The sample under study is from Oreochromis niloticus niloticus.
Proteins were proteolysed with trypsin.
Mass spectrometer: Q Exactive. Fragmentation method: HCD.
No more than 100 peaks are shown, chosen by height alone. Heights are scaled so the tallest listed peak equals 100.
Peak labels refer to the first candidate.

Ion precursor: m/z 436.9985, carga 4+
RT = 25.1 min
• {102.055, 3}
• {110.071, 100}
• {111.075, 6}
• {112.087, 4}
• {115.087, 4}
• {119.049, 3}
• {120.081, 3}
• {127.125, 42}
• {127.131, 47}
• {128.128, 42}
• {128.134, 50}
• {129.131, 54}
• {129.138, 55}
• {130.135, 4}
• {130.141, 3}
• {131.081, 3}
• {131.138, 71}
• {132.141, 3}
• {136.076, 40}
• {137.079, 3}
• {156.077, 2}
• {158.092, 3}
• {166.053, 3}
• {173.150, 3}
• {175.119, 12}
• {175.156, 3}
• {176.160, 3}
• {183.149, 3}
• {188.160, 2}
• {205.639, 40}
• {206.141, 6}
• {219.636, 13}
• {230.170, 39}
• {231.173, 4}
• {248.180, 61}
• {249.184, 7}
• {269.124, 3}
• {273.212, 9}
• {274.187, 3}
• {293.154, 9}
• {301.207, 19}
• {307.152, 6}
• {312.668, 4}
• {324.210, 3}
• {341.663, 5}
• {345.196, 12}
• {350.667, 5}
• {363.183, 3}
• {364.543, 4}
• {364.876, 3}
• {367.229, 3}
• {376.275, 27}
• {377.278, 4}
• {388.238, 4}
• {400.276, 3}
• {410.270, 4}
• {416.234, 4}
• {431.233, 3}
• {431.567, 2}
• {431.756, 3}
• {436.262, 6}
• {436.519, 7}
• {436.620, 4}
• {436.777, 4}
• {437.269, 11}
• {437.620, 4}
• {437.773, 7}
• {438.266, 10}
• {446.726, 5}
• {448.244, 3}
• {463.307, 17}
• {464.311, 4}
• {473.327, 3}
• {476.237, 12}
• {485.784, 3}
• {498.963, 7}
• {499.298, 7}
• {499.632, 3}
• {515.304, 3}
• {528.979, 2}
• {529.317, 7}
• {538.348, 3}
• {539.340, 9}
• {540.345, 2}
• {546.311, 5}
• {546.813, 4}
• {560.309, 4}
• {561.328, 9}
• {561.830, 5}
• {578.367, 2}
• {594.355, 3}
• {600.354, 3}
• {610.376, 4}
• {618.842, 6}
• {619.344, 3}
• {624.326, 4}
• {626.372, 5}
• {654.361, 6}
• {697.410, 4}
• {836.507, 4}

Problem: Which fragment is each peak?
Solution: 110.07 = immonium H, 131.14 = reporter, 129.14 = reporter, 129.13 = reporter, 128.13 = reporter, 127.13 = reporter, 128.13 = reporter, 127.13 = reporter, 136.08 = immonium Y, 230.17 = tag ion, 376.28 = y1, 301.21 = b1, 463.31 = y2, 219.64 = b2^2+, 561.33 = y7^2+, 273.21 = a1, 654.36 = y9^2+, 618.84 = y8^2+, 111.08 = immonium H M+1, 446.73 = b6-NH3^2+, 561.83 = y7^2+ M+1, 626.37 = y3, 130.14 = reporter, 560.31 = b8^2+, 231.17 = tag ion M+1, 464.31 = y2 M+1, 312.67 = b4^2+, 112.09 = immonium R-NH3, 836.51 = y5, 410.27 = a2, 624.33 = b4, 377.28 = y1 M+1, 102.06 = immonium E, 132.14 = reporter M+1, 130.14 = reporter, 137.08 = immonium Y M+1, 619.34 = y8^2+ M+1

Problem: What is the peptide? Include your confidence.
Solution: (tmt)-AHADERPLYSK(tmt) 0.99

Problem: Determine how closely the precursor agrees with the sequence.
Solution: The error is -1.4 ppm, given a calculated m/z of 436.9991.

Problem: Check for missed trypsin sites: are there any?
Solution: None present.

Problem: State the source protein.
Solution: Ig-like domain-containing protein (LOC100712379, A0A669EYV7), residues 644 to 654.